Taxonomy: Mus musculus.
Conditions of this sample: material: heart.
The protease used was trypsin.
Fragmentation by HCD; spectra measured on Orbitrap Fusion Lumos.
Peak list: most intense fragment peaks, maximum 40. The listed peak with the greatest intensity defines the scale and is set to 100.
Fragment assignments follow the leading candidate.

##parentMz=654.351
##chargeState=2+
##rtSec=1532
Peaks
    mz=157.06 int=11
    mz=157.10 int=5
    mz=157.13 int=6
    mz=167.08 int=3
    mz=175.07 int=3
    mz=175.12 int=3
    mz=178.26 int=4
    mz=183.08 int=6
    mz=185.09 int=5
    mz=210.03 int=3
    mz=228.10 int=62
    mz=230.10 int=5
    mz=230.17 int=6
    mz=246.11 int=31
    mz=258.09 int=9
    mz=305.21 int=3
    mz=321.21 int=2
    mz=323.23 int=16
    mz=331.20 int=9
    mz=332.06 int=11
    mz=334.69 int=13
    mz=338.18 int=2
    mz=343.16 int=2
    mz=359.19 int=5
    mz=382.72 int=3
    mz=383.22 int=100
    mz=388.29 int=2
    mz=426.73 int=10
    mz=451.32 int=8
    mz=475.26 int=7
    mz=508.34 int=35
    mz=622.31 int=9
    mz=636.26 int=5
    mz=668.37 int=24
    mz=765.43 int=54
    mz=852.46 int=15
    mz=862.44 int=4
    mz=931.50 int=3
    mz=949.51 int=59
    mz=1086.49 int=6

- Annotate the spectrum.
  * 451.32 = y(1)+
* 508.34 = y(2)+
* 668.37 = y(3)+
* 765.43 = y(4)+
* 852.46 = y(5)+
* 426.73 = y(5)++
* 949.51 = y(6)+
* 475.26 = y(6)++
* 175.07 = b(2)+
* 246.11 = b(3)+
* 359.19 = b(4)+
* 931.50 = y(6)-H2O+
* 157.06 = b(2)-H2O+
* 228.10 = b(3)-H2O+
* 331.20 = a(4)+
* 157.10 = PS-CO internal
* 167.08 = PS-H2O internal
* 185.09 = PS internal
* 230.10 = PC(cam)-CO internal
* 258.09 = PC(cam) internal
* 305.21 = tag ion

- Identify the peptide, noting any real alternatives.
  SSAIPSPC(cam)GK(tmtpro)
Posterior probability: 99%

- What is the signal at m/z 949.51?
  The identity of the m/z 949.51 peak is y(6)+: the last 6 residues (PSPCGK), charge 1+.

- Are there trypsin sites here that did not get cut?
  Count: 0.

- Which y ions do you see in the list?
  y1, y2, y3, y4, y5 and y6.